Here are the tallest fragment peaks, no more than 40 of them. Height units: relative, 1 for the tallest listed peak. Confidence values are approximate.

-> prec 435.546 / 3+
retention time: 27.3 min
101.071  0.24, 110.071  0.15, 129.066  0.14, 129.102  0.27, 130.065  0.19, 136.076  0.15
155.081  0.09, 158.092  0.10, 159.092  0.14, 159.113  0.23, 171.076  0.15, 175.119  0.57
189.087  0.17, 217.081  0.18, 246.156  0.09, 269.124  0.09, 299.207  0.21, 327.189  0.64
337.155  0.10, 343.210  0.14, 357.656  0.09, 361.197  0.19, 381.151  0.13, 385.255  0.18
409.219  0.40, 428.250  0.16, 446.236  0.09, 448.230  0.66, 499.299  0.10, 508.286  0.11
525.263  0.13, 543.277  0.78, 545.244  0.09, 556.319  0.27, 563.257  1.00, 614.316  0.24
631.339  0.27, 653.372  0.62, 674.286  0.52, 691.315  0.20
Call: KAVEDAQDSWR [very high]
PTMs: none
Monoisotopic mass: 1303.6157 Da
Explained intensity: 52%
Bond coverage: 8 of 10
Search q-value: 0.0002
Residues whose order the peaks leave open: K1-V3
Annotation: 175.12 = y1, 361.20 = y2, 448.23 = y3, 563.26 = y4, 691.32 = y5, 299.21 = b3, 428.25 = b4, 543.28 = b5, 614.32 = b6, 158.09 = y1-NH3, 545.24 = y4-H2O, 674.29 = y5-NH3, 337.16 = y5-H2O²⁺, 525.26 = b5-H2O, 101.07 = immonium Q, 159.09 = immonium W

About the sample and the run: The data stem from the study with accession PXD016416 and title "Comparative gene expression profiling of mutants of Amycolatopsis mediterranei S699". Sample species: Amycolatopsis mediterranei S699. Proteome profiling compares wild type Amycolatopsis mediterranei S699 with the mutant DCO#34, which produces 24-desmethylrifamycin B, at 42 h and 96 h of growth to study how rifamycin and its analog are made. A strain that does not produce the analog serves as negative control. The proteins underwent trypsin digestion. Acquisition instrument: Q Exactive.